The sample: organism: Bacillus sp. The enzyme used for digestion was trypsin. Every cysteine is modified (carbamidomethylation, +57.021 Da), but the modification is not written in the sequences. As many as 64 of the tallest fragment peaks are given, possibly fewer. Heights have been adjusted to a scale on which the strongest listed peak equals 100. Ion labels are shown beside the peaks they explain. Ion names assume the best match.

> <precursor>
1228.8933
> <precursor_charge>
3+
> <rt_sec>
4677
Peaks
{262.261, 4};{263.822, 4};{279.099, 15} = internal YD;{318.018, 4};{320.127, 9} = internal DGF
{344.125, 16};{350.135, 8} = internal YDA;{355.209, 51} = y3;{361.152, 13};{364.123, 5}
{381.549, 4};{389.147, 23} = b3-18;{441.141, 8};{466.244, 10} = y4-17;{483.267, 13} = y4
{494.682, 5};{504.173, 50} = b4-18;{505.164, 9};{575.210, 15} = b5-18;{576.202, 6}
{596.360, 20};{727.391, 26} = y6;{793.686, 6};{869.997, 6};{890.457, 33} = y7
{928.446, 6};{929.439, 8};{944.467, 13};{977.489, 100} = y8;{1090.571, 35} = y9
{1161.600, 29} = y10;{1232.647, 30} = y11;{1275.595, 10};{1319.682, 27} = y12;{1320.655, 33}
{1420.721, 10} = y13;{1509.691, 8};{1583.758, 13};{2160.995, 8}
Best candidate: ENYDAYDGFVITHGTDTMAYTSAALSYMLQHAK (high)
Formula: C163H238N40O54S2
Theoretical neutral mass: 3683.6548 Da
Share of listed intensity explained: 70%
Bond coverage: 10 of 32
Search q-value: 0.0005
Order not fixed by the main ion series: E1-Y20, M28-L29, H31-K33